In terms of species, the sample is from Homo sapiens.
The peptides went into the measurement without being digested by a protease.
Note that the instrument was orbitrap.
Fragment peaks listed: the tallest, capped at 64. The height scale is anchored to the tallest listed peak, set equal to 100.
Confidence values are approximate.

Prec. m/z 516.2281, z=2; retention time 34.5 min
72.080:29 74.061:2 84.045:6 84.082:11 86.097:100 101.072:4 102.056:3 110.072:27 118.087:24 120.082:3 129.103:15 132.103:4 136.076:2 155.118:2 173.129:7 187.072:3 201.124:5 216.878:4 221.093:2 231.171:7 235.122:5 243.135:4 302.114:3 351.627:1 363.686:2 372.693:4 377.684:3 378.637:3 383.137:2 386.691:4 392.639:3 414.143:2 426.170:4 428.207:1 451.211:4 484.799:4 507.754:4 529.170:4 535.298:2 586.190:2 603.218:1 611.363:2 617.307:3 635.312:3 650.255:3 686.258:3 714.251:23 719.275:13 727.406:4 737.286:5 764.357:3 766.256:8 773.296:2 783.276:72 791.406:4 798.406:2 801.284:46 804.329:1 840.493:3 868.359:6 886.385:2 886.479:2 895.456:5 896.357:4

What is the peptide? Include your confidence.
M[Oxidation]EHDGQSLV
Chance of being right: 99%
Next best: -

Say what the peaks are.
72.080 is Imm-V, 84.045 is Imm-E-H2O, 86.097 is Imm-L/I, 101.072 is Imm-Q, 102.056 is Imm-E, 110.072 is Imm-H, 118.087 is y1, 173.129 is int(SL-CO), 201.124 is int(SL), 231.171 is y2, 414.143 is b3, 529.170 is b4, 586.190 is b5, 650.255 is b6-CH4SO, 686.258 is a6, 714.251 is b6, 737.286 is b7-CH4SO, 783.276 is b7-H2O, 801.284 is b7, 896.357 is b8-H2O

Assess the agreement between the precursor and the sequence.
Taking 516.2268 as the calculated m/z, the error equals +2.6 ppm.